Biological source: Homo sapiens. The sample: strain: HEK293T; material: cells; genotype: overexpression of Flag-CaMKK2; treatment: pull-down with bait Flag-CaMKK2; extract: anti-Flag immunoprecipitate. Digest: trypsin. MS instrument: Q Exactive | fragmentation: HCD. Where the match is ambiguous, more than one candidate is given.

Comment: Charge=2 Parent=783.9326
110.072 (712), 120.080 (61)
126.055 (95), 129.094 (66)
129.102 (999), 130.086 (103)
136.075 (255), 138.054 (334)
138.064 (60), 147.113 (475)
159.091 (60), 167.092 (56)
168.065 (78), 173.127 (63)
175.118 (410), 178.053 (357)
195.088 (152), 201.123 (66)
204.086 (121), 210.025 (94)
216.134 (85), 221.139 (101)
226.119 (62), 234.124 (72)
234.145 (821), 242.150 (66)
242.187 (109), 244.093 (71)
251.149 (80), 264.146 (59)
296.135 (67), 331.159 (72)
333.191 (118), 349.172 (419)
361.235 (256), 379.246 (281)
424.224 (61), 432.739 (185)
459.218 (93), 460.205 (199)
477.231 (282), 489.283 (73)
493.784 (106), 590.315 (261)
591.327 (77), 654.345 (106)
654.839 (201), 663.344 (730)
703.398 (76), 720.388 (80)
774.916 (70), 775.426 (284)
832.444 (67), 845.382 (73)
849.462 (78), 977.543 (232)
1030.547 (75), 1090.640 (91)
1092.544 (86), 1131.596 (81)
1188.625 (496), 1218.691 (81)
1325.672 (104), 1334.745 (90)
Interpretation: KLHGTAQQLLQDSK
Estimated confidence: near certain, 99%
Precursor mass error: -1.2 ppm; Matched intensity: 71%; Backbone bonds with an ion: 10 of 13; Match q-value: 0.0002; Protein match: Serine/threonine-protein kinase N2 (PKN2, Q16513); Position in protein: 171-184; Protein's organism: Homo sapiens; Neutral mass: 1565.851 Da; Residues whose order the peaks leave open: K1-L2, A6-Q8
Peak identities:
110.072	imm H
129.102	y1-H2O
130.086	y1-NH3
147.113	y1
167.092	internal HG-CO
195.088	internal HG
216.134	y2-H2O
234.145	y2
242.150	internal QL
242.187	b2
244.093	internal QD
251.149	internal LH
296.135	internal HGT
331.159	y3-H2O
349.172	y3
361.235	b3-H2O
379.246	b3
424.224	b8-NH3++
432.739	b8++
459.218	y4-H2O
460.205	y4-NH3
477.231	y4
489.283	b9++
590.315	y5
591.327	b6-NH3
654.345	y12-H2O++
663.344	y12++
703.398	y6
775.426	parent-NH3++
977.543	b9
1030.547	y9
1090.640	b10
1131.596	y10
1188.625	y11
1218.691	b11
1325.672	y12